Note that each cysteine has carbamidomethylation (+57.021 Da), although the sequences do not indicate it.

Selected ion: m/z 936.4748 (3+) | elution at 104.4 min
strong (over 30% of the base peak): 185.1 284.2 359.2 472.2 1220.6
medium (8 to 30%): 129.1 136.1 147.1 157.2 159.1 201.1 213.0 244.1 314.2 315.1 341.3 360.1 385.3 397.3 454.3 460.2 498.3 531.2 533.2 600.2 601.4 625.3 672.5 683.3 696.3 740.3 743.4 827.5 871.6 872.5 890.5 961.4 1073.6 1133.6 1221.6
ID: AIVLTGQGSVFSAGADLSGDAFAAELPDK
Probability: 0.99
Formula: C124H195N31O43 | Theoretical neutral mass: 2806.4025 Da | Precursor mass error: +0.0 ppm | From protein: Enoyl-CoA hydratase (MSMEG_5639, A0R3Y5) | Species: Mycolicibacterium smegmatis | Order not shown by the fragments: A1-I2, G6-Q7, V10-F11, S12-L17, G19-D20, P27-D28
Fragment ions:
- y1-H2O, 129.1
- y1, 147.1
- a2, 157.2
- b2, 185.1
- y2-H2O, 244.1
- b3, 284.2
- y3, 359.2
- y3 13C, 360.1
- b4, 397.3
- y4-H2O, 454.3
- y4, 472.2
- b5, 498.3
- y5, 601.4
- y6, 672.5
- b7, 683.3
- b8, 740.3
- y7, 743.4
- b9, 827.5
- y8, 890.5
- y9, 961.4
- b11, 1073.6
- y11, 1133.6
- y12, 1220.6
- y12 13C, 1221.6

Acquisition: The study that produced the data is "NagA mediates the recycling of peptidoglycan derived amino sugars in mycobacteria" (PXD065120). Material from Mycolicibacterium smegmatis was analysed. Conditions of this sample: material: whole cells; medium: Middlebrook 7H9; time: mid-exponential phase (OD600 0.8); genotype: nagA deletion mutant. The peptides result from digestion with trypsin. Instrument | Orbitrap Fusion. The fragment scans are low resolution (about ±0.5 m/z).